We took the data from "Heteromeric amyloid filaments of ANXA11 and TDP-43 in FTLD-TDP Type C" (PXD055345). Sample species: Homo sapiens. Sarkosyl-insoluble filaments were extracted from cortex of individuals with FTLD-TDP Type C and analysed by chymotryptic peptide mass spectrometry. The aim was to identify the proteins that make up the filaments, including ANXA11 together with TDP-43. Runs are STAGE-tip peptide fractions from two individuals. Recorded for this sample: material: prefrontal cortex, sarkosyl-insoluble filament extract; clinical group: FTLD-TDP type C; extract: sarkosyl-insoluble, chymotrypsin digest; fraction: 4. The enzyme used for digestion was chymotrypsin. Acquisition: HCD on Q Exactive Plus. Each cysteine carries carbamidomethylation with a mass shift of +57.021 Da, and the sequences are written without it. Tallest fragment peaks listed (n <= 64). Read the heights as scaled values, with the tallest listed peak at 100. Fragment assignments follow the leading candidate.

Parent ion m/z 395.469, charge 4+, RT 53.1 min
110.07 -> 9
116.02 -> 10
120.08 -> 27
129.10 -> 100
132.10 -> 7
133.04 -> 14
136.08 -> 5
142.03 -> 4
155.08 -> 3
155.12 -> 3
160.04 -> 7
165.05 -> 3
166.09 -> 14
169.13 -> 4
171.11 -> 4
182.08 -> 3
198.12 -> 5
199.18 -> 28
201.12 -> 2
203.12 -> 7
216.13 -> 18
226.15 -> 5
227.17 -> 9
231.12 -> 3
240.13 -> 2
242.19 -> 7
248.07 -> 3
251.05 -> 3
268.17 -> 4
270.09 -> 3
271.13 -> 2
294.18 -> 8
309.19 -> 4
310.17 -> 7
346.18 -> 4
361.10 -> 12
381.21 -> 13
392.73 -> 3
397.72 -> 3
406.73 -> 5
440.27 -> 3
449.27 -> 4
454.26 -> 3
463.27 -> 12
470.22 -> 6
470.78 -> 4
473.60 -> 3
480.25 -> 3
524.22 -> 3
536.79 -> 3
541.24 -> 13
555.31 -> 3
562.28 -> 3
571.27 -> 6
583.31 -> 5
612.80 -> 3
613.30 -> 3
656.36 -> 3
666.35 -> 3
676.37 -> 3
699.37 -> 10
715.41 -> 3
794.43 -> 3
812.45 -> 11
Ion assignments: y1 +F 166.09; y2 +K 294.18; y3 +S 381.21; y4 +C 541.24; y4 2+ 271.13; y9 2+ 562.28; y10 2+ +T 612.80; b2 +IL 227.17; b8 2+ 463.27; b8 3+ 309.19; y4-NH3 524.22; b3-H2O 2+ 169.13; b8-H2O 2+ 454.26; a2 199.18; int PKED 470.22; int PKEDL 583.31; immonium F 120.08; immonium C(cam) 133.04; y10 2+ isotope 613.30
Candidate sequences:
  ILKTPKEDLCSKF - confident
Share of listed intensity explained: 36%
Protein: Large ribosomal subunit protein bL28m (MRPL28, Q13084)
Protein positions: 145-157
Observed mass: 1577.847 Da